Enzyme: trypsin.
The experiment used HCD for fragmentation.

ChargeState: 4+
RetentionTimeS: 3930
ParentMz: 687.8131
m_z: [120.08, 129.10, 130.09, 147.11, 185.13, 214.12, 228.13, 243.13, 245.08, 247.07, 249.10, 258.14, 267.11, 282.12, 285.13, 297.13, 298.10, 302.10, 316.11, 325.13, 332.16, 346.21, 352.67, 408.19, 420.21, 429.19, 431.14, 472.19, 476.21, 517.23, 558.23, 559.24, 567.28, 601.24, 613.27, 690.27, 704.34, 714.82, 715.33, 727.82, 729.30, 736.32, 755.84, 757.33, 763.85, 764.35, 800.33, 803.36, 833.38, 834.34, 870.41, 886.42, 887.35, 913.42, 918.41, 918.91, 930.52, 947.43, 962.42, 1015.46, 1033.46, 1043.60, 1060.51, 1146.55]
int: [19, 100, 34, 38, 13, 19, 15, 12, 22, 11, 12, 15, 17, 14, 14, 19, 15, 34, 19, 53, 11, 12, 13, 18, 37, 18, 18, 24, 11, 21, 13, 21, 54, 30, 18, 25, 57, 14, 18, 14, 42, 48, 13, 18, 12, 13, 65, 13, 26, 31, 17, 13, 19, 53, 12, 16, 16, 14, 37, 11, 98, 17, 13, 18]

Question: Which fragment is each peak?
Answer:
y1 +K 147.11
y4 +GSE 420.21
y5 +F 567.28
y6 +H 704.34
y6^2 352.67
y7 +E 833.38
y8 +E 962.42
y9 +A 1033.46
y9^2 517.23
y10 +I 1146.55
y16^2 918.41
b3 +[Carbamyl]-SGH 325.13
b4 +F 472.19
b5 +E 601.24
b6 +Q 729.30
b7 +A 800.33
b8 +I 913.42
b13^2 736.32
y1-18 129.10
y1-17 130.09
y2-18 258.14
y7-18^2 408.19
y9-18 1015.46
b13-17^2 727.82
a3 297.13
internal AI 185.13
internal ED 245.08
internal DM 247.07
internal EH-18 249.10
internal EH 267.11
internal HF 285.13
internal EGE-18 298.10
internal GED 302.10
internal EGE 316.11
internal HFGS 429.19
internal EGED 431.14
internal FEQA 476.21
imm F 120.08
y16^2 M+1 918.91

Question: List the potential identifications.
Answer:
  [Carbamyl]-SGHFEQAIKEGEDMIAEEHFGSEK 99%

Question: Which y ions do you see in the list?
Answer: y1, y4, y5, y6, y7, y8, y9, y10 and y16.

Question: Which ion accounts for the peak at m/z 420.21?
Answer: Peak m/z 420.21 -> y4: the last 4 residues (GSEK), charge 1+.